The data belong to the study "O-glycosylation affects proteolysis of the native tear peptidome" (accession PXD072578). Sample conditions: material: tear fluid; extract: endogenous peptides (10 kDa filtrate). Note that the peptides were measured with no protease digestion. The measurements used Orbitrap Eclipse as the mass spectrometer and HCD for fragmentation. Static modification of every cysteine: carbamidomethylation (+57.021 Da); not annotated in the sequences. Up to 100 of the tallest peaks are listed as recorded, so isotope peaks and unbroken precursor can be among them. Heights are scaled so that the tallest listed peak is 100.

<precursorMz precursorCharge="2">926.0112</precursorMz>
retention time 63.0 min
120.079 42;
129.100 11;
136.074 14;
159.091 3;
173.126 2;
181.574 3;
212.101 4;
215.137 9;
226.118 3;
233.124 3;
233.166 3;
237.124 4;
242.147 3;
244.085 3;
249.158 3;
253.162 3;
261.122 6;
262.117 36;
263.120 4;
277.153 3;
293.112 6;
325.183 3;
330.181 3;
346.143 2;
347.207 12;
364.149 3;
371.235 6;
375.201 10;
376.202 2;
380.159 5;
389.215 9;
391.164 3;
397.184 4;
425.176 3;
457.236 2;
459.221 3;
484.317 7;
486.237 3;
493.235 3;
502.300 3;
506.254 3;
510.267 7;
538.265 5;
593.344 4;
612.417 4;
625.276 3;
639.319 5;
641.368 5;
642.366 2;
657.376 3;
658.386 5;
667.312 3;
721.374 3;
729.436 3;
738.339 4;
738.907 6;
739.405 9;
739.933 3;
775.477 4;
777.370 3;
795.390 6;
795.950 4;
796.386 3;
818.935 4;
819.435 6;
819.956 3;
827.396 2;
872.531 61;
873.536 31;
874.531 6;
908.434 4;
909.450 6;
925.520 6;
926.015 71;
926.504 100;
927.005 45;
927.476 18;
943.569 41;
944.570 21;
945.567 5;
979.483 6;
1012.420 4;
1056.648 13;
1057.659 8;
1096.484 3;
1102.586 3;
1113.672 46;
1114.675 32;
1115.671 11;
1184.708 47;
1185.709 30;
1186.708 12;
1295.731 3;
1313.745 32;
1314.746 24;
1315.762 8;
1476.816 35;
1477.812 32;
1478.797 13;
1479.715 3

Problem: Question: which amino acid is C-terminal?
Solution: Valine, written V.

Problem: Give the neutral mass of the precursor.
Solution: From (m/z − 1.00728) × 2 we get 1850.008 Da.

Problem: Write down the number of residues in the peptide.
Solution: 17 residues.

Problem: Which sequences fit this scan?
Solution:
1) GGFIYEAGLAPYKLRPV, 0.99

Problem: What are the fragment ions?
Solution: 120.079 is immonium F | 136.074 is immonium Y | 215.137 is y2 | 242.147 is internal AGL | 249.158 is internal IY-CO | 261.122 is internal PY | 262.117 is b3 | 263.120 is b3 isotope | 277.153 is internal IY | 293.112 is internal YE | 347.207 is a4 | 364.149 is internal YEA | 371.235 is y3 | 375.201 is b4 | 376.202 is b4 isotope | 389.215 is internal PYK | 484.317 is y4 | 502.300 is internal PYKL | 510.267 is a5 | 538.265 is b5 | 612.417 is y5 | 657.376 is y12++ | 667.312 is b6 | 738.339 is b7 | 738.907 is y13++ | 739.405 is y13++ isotope | 775.477 is y6 | 818.935 is b15++ | 819.435 is b15++ isotope | 872.531 is y7 | 873.536 is y7 isotope | 908.434 is b9 | 943.569 is y8 | 944.570 is y8 isotope | 945.567 is y8 2nd isotope | 979.483 is b10 | 1056.648 is y9 | 1057.659 is y9 isotope | 1113.672 is y10 | 1114.675 is y10 isotope | 1115.671 is y10 2nd isotope | 1184.708 is y11 | 1185.709 is y11 isotope | 1186.708 is y11 2nd isotope | 1295.731 is y12-H2O | 1313.745 is y12 | 1314.746 is y12 isotope | 1476.816 is y13 | 1477.812 is y13 isotope

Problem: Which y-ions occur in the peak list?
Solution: y2, y3, y4, y5, y6, y7, y8, y9, y10, y11, y12 and y13.

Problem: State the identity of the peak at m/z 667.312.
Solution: m/z: 667.312 | Ion: b6 | Description: the first 6 residues (GGFIYE), charge 1+